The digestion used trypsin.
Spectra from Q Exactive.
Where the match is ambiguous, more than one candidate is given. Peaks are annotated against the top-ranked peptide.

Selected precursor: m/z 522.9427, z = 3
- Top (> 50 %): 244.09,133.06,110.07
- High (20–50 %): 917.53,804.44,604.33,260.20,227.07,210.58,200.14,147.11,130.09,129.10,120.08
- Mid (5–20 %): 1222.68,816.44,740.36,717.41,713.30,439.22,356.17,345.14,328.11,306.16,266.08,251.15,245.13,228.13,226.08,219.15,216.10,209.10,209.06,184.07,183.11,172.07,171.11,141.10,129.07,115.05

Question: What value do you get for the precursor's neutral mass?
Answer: 1565.806 Da, found by subtracting 1.00728 from the m/z and multiplying the difference by 3.

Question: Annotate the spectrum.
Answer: 110.07 immonium H, 129.10 y1-H2O, 130.09 y1-NH3, 147.11 y1, 209.10 int(AH), 216.10 a2, 226.08 b2-H2O, 227.07 b2-NH3, 244.09 b2, 251.15 int(HL), 260.20 y2, 306.16 int(PAH), 328.11 b3-NH3, 345.14 b3, 604.33 y5, 717.41 y6, 804.44 y7, 917.53 y8, 1222.68 y11

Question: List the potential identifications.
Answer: DQTPAHLSLSQELK
Confidence: very high

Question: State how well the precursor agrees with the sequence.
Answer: Theory gives m/z 522.9423; the error is then +0.9 ppm.

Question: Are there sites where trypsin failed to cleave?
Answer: No missed cleavages.

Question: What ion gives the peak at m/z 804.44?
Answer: The peak at m/z 804.44 is y7: the last 7 residues (SLSQELK), charge 1+.

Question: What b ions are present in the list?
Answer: b2 and b3.